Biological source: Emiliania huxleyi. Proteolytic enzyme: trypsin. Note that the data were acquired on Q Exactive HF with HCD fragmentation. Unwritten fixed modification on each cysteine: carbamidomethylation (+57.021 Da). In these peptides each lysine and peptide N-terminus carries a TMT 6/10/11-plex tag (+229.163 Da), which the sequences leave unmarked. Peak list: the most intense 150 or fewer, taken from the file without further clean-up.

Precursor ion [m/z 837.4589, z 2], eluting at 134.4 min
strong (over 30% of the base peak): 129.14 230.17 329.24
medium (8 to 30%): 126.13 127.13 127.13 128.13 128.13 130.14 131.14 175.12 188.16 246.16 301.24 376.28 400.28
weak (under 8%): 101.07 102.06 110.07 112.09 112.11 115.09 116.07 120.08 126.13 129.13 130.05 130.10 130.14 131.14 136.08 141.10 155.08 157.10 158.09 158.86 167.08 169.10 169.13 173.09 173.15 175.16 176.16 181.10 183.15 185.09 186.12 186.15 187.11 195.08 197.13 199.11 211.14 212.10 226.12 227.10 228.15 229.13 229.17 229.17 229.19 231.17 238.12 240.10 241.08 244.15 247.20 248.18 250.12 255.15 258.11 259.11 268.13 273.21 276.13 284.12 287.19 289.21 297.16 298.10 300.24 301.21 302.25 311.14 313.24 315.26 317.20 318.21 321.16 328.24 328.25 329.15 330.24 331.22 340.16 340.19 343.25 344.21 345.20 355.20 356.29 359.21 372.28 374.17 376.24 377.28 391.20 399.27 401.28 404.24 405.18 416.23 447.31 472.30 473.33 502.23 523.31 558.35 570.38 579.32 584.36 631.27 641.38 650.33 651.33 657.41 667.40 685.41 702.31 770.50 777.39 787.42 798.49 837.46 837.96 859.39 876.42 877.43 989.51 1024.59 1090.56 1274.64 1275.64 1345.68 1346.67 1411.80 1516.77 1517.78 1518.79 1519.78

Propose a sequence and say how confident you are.
VAPSTLPEFQEAR, very strong, 99%

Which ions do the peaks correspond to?
101.07 (Imm-Q); 102.06 (Imm-E); 112.09 (Imm-R-NH3); 120.08 (Imm-F); 126.13 (reporter); 126.13 (reporter); 127.13 (reporter); 127.13 (reporter); 128.13 (reporter); 128.13 (reporter); 129.13 (reporter); 129.14 (reporter); 130.14 (reporter); 130.14 (reporter); 131.14 (reporter); 131.14 (reporter); 141.10 (int(AP-CO)); 157.10 (int(PS-CO)); 158.09 (y1-NH3); 167.08 (int(PS-H2O)); 169.10 (int(AP)); 175.12 (y1); 183.15 (int(LP-CO)); 185.09 (int(PS)); 199.11 (int(PE-CO)); 211.14 (int(LP)); 227.10 (int(PE)); 229.13 (y2-NH3); 230.17 (whole tag); 231.17 (whole tag isotope); 240.10 (int(QE-H2O)); 246.16 (y2); 258.11 (int(QE)); 276.13 (int(FQ)); 301.24 (a1); 302.25 (a1 isotope); 311.14 (int(QEA-H2O)); 329.15 (int(QEA)); 329.24 (b1); 330.24 (b1 isotope); 340.19 (int(LPE)); 372.28 (a2); 374.17 (int(PEF)); 400.28 (b2); 401.28 (b2 isotope); 405.18 (int(EFQ)); 502.23 (int(PEFQ)); 584.36 (b4); 631.27 (int(PEFQE)); 650.33 (y5); 651.33 (y5 isotope); 657.41 (a5); 667.40 (b5-H2O); 685.41 (b5); 702.31 (int(PEFQEA)); 770.50 (a6); 798.49 (b6); 837.46 (p++); 837.96 (p++ isotope); 859.39 (y7-NH3); 876.42 (y7); 877.43 (y7 isotope); 989.51 (y8); 1024.59 (b8); 1090.56 (y9); 1274.64 (y11); 1275.64 (y11 isotope); 1345.68 (y12); 1346.67 (y12 isotope)

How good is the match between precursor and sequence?
Theoretical m/z 837.4566; mass error +2.7 ppm.

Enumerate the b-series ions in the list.
b1, b2, b4, b5, b6 and b8.

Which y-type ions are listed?
y1, y2, y5, y7, y8, y9, y11 and y12.

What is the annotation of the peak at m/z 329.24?
The peak at m/z 329.24 is b1: the first residue (V), charge 1+.